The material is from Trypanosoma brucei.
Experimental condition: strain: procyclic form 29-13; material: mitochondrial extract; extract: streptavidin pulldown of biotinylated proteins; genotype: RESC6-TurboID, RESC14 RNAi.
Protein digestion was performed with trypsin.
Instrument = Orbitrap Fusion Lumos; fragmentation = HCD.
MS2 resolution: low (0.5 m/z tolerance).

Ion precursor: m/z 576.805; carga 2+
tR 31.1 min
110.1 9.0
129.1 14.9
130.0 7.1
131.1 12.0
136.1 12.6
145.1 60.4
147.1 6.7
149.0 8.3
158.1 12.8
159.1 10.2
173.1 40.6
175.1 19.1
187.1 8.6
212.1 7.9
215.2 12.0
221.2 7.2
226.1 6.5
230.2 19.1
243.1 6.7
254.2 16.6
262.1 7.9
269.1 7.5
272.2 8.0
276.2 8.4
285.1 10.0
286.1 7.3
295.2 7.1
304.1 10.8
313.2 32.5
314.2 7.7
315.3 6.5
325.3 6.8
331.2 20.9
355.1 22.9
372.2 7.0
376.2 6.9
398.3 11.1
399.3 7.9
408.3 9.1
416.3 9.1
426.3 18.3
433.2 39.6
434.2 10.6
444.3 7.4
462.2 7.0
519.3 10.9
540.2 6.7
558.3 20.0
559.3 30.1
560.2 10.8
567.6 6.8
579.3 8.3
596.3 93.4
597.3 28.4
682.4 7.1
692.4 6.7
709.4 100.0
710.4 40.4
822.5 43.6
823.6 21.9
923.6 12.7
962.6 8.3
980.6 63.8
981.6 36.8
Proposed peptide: TAGTIIYGSNR (prob. 99%)
Modified residues: none
Formula: C49H81N15O17
Calculated mass: 1151.5935 Da
Explained intensity: 69%
Bond coverage: 8 of 10
From protein: Uncharacterized protein (Tb07.5F10.840, Q57UM3)
Location: 1096-1106
Protein's organism: Trypanosoma brucei
Order taken from the database: T1-A2, S9-N10
Labelled peaks: 709.4 y6, 596.3 y5, 980.6 y9, 145.1 a2, 822.5 y7, 173.1 b2, 710.4 y6 13C, 433.2 y4, 981.6 y9 13C, 313.2 b4-18, 597.3 y5 13C, 823.6 y7 13C, 331.2 b4, 175.1 y1, 230.2 b3, 426.3 b5-18, 158.1 y1-17, 923.6 y8, 136.1 imm. Y, 434.2 y4 13C, 416.3 y4-17 or a5, 962.6 y9-18, 579.3 y5-17, 272.2 y2-17, 212.1 b3-18, 444.3 b5, 462.2 y8^2, 376.2 y3